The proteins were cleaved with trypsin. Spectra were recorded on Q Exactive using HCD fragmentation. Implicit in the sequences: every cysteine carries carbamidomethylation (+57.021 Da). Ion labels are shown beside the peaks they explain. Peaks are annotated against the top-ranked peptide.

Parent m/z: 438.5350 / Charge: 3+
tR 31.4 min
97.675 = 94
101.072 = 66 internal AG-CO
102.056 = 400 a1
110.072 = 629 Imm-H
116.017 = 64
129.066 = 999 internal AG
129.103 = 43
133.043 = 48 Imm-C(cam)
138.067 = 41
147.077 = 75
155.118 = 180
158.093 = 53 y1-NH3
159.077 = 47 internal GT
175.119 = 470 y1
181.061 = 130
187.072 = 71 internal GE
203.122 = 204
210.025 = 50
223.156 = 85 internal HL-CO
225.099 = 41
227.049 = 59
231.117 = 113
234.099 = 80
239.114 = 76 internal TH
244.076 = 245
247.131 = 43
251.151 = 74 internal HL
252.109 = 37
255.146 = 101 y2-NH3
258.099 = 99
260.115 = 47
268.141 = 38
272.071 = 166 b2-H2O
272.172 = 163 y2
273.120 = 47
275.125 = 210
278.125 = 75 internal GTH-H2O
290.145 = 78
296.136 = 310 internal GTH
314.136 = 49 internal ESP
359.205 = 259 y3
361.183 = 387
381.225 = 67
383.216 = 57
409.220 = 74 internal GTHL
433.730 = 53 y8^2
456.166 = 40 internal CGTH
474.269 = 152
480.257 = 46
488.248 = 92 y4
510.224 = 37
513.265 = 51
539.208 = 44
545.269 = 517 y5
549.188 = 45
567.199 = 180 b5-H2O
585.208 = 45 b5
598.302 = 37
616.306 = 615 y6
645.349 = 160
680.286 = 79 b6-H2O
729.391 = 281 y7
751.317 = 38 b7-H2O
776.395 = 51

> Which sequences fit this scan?
- ECGTHLAGESPR (very high, 99%)

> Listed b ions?
b5.

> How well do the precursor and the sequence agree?
Calculated m/z 438.5349 implies an error of +0.1 ppm.